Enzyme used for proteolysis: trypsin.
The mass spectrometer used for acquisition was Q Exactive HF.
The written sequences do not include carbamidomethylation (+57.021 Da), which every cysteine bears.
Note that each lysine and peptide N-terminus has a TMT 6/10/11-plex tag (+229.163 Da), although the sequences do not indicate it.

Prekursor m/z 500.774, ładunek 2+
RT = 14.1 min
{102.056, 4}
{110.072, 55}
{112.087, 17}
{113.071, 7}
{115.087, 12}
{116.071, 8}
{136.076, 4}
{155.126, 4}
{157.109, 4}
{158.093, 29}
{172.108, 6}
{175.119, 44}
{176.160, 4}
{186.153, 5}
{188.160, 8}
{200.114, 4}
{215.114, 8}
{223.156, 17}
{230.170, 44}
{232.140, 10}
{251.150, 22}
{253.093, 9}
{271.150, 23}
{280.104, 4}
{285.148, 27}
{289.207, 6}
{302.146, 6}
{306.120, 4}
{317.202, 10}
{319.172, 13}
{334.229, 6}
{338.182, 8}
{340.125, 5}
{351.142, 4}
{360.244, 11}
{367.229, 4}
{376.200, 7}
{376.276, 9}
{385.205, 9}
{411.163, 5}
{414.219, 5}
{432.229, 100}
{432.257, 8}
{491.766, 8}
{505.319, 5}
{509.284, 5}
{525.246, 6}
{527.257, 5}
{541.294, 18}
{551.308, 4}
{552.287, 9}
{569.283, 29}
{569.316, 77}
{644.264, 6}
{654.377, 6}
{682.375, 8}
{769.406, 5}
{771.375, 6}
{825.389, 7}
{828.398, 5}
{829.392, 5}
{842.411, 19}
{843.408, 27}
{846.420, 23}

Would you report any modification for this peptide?
The answer is no.

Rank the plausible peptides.
* SDHLSGR	99%

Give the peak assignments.
175.119 y1
232.140 y2
319.172 y3
432.257 y4
569.316 y5
317.202 b1
432.229 b2
569.283 b3
682.375 b4
769.406 b5
385.205 b5++
157.109 y1-H2O
158.093 y1-NH3
215.114 y2-NH3
302.146 y3-NH3
551.308 y5-H2O
552.287 y5-NH3
414.219 b2-H2O
376.200 b5-H2O++
289.207 a1
541.294 a3
654.377 a4
491.766 prec-H2O++
223.156 internal HL-CO
251.150 internal HL
253.093 internal DH
338.182 internal HLS
110.072 Imm-H
112.087 Imm-R-NH3
230.170 whole tag